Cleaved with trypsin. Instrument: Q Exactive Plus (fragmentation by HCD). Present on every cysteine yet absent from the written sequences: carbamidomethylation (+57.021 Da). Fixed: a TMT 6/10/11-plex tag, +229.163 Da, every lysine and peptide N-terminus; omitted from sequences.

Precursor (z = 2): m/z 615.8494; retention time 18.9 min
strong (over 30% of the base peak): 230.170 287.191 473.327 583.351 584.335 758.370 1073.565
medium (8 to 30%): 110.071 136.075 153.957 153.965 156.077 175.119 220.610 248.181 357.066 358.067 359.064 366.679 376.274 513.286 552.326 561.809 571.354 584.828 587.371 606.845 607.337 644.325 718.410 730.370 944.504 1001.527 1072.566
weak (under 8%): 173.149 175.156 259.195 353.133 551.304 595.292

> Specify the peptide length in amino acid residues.
A total of 7 residues.

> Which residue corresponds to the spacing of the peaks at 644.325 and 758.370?
The residue matching the gap of 114.045 is asparagine (N), residue mass 114.043.

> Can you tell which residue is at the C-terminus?
Lysine, K.

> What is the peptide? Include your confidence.
GPEMNPK, 99%

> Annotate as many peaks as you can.
230.17 is intact tag | 259.20 is a1 | 287.19 is b1 | 376.27 is y1 | 473.33 is y2 | 513.29 is b3 | 587.37 is y3 | 606.85 is prec-18^2 | 607.34 is prec-17^2 | 644.33 is b4 | 718.41 is y4 | 730.37 is a5 | 758.37 is b5 | 944.50 is y6

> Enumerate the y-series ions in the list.
y1, y2, y3, y4 and y6.